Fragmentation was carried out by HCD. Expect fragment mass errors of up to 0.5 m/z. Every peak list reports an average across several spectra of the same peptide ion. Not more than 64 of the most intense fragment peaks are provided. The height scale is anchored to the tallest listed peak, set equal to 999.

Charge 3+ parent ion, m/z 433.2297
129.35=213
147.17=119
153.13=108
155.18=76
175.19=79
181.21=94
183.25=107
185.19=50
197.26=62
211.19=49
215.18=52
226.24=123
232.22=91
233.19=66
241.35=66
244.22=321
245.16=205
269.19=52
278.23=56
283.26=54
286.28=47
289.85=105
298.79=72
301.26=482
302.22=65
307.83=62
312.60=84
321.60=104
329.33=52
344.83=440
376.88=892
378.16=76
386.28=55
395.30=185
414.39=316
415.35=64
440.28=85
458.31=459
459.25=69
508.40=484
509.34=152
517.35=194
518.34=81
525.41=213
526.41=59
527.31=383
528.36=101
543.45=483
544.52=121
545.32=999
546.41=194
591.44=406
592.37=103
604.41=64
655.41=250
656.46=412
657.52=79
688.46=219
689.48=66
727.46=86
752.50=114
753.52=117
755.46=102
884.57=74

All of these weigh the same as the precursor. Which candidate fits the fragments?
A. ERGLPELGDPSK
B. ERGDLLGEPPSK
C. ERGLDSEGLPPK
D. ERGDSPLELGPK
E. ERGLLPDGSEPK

Choice D, ERGDSPLELGPK. b and y ion matches: 2 for A, 5 for B, 6 for C, 16 for D and 5 for E.

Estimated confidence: 99%
Peak labels: 147.17 = y1, 226.24 = y2-H2O, 244.22 = y2, 269.19 = b2-NH3, 283.26 = y3-H2O, 286.28 = b2, 301.26 = y3, 321.60 = b6++, 414.39 = y4, 415.35 = y4 M+1, 440.28 = b4-H2O, 458.31 = b4, 459.25 = b4 M+1, 517.35 = a5, 525.41 = y5-H2O, 527.31 = b5-H2O, 528.36 = b5-H2O M+1, 543.45 = y5, 544.52 = y5 M+1, 545.32 = b5, 546.41 = b5 M+1, 656.46 = y6, 657.52 = y6 M+1, 753.52 = y7, 755.46 = b7, 884.57 = b8